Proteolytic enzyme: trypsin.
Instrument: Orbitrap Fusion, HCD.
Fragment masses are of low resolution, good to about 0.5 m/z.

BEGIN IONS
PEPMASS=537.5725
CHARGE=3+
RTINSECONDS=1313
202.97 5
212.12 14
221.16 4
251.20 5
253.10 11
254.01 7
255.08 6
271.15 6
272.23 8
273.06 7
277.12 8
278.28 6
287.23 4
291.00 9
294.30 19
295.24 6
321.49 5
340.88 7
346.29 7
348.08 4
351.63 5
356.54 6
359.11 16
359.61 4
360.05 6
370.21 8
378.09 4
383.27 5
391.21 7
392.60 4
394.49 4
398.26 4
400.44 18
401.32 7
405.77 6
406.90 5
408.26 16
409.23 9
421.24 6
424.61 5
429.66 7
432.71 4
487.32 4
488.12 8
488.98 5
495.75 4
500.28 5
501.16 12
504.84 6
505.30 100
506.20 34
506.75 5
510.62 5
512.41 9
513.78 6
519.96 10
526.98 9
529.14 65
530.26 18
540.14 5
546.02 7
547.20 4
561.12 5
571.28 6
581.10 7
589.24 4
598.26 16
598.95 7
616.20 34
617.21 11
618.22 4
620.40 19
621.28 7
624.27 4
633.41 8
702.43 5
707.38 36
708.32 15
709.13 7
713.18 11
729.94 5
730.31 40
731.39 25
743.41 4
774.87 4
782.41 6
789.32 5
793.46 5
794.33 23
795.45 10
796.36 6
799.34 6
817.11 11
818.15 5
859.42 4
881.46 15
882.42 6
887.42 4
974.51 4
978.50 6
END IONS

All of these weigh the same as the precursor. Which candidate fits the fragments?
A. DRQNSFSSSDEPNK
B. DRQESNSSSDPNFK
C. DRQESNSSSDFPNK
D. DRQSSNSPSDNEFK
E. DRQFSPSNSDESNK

Selected: B, DRQESNSSSDPNFK.

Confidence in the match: 0.99
Assignments: 253.10 y4(2+); 272.23 b2; 277.12 y2-NH3; 294.30 y2; 400.44 b7-H2O(2+) or b3; 408.26 y3; 505.30 y4; 506.20 y4 isotope; 529.14 b4; 530.26 b4 isotope; 598.26 b5-H2O; 616.20 b5; 617.21 b5 isotope; 620.40 y5; 621.28 y5 isotope; 707.38 y6; 708.32 y6 isotope; 730.31 b6; 794.33 y7; 795.45 y7 isotope; 881.46 y8; 882.42 y8 isotope